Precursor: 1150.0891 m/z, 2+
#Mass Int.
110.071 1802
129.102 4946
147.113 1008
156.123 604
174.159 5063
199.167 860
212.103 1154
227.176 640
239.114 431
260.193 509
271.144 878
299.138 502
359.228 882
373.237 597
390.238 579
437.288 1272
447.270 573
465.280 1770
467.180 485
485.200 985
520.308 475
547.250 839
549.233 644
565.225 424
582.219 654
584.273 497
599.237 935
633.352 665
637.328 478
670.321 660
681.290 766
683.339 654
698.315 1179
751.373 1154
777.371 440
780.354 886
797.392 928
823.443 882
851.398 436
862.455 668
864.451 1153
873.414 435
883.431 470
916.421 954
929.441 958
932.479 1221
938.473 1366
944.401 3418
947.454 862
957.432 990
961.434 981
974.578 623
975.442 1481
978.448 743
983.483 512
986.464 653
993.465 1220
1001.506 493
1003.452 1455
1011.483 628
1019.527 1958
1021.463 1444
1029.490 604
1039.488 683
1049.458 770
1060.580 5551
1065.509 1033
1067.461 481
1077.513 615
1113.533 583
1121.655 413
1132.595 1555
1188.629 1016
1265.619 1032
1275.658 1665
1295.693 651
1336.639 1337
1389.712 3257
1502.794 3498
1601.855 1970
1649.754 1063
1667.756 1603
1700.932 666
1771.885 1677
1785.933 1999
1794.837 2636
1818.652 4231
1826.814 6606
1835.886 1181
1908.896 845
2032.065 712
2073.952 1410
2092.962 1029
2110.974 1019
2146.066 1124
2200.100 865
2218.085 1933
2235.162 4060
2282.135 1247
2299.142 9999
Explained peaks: y5 = 637.33; y6 = 751.37; y7 = 864.45; y9 = 1060.58; y10 = 1188.63; y11 = 1275.66; y12 = 1389.71; y13 = 1502.79; y14 = 1601.86; y15 = 1700.93; b2 = 212.10; b6 = 599.24; b7 = 698.32; b8 = 797.39; b13 = 1336.64; b5-NH3 = 467.18; b6-NH3 = 582.22; b7-NH3 = 681.29; b8-NH3 = 780.35; internal-PNSAD = 485.20
Peptide matches: {"NPNSADVVLNSQPVLNYDALR": "confident, 99%"}
PTMs: none | Calculated monoisotopic mass: 2298.1604 Da | Share of listed intensity explained: 22% | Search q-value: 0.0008 | Neutral mass: 2298.164 Da | Stretches of unproven order: N1-P2, N3-D6, Y17-R21

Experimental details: The protein sample was treated with trypsin for digestion.